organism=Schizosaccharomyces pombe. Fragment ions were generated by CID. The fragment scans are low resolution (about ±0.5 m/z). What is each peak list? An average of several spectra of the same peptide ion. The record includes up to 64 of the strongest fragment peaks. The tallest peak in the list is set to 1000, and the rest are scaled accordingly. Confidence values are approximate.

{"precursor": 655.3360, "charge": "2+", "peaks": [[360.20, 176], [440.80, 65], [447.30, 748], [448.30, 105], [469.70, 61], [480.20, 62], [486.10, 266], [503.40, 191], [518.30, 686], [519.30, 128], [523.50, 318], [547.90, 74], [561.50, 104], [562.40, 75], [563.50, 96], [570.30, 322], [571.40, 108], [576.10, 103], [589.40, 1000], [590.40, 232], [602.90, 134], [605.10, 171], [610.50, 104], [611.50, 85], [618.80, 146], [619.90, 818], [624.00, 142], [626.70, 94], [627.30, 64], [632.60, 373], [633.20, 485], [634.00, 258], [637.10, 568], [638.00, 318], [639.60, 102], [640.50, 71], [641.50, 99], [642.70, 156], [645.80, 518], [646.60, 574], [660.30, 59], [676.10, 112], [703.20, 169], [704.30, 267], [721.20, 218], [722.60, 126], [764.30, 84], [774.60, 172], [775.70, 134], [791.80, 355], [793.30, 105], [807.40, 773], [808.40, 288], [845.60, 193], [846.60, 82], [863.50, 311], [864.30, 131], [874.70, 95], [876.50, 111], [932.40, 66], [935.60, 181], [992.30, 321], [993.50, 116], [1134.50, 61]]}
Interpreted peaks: y_3 360.20, y_4 447.30, y_5 518.30, y_6 589.40, y_7 660.30, y_8 807.40, y_9 935.60, y_10 992.30, y_11²⁺ 570.30, b_5 503.40, b_9 863.50, b_7-NH3 704.30, b_9-H2O 845.60, b_10-H2O 932.40, prec-H2O²⁺ 646.60, y_4 13C 448.30, y_5 13C 519.30, y_6 13C 590.40, y_8 13C 808.40, b_9-H2O 13C 846.60
Match: LGFGQFAAASNAR
Confidence in the match: firm, 99%
Elemental formula: C58H88N18O17
Calculated monoisotopic mass: 1308.6575 Da
Share of listed intensity explained: 46%
Bond coverage: 9 of 12
Source protein: ADP-ribosylation factor GTPase-activating protein glo3 (glo3, Q10367)
Order not fixed by the main ion series: L1-G2, N11-R13